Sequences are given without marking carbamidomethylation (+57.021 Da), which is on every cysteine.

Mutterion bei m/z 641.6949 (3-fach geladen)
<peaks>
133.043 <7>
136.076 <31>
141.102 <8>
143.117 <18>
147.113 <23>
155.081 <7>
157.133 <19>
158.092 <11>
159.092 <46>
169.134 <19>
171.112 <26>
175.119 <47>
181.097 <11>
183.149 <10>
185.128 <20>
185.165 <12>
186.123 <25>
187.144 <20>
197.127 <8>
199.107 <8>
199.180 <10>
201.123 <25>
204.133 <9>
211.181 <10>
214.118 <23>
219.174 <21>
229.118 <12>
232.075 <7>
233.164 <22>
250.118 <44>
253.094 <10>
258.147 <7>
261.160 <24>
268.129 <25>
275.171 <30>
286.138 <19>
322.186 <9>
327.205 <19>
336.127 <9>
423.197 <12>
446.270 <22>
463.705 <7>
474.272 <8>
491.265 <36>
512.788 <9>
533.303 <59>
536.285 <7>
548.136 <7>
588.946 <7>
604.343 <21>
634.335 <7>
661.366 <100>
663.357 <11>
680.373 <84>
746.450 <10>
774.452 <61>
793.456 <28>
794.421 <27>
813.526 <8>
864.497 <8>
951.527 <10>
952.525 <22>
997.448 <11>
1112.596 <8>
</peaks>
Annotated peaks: y1+ +R = 175.119; y4+ +TLG = 446.270; y5+ +S = 533.303; y6+ +F = 680.373; y7+ +L = 793.456; y8+ +A = 864.497; y9+ +S = 951.527; b4+ = 491.265; b5+ +L = 604.343; b6+ +G = 661.366; b7+ +L = 774.452; y1-NH3+ = 158.092; y5-H2O++ = 258.147; b6-H2O++ = 322.186; b11-H2O+ = 1112.596; a2+ = 211.181; int. LG-CO = 143.117; int. AL-CO = 157.133; int. LG = 171.112; int. PT-H2O = 181.097; int. AL = 185.128; int. PT = 199.107; int. DL-CO = 201.123; int. DL = 229.118; int. LF-CO = 233.164; int. HD = 253.094; int. LF = 261.160; int. DLG = 286.138; int. HDLG = 423.197
First choice: (+26)-VLHDLGLPTSALFSTLGR, 0.85; else something else, 0.15
Calculated mass: 1922.0625 Da; Explained intensity: 57%; Bonds covered: 11 of 17; Protein match: Uptake hydrogenase large subunit (EHO51_17480, A0A3G8MAN2); Residues: 460-477; Precursor neutral mass: 1922.063 Da; Stretches of unproven order: V1-D4, P8-T9, T15-G17

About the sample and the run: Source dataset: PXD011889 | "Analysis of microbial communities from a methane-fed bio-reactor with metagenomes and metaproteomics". Microbial communities from a methane-fed bioreactor using selenate as the electron acceptor were studied to link community members to methane oxidation and selenate reduction. Metagenomes from biological replicates served as the protein database for metaproteomic detection of expressed proteins. Urea lysis with sonication, reduction/alkylation, two-step trypsin digestion, high-pH reverse-phase fractionation pooled into four fractions; nanoLC (EASY-nLC 1000) C18 gradient, NSI, Q Exactive Plus data-dependent MS/MS (top 20). The digest was prepared with trypsin. MS instrument: Q Exactive Plus | fragmentation: HCD.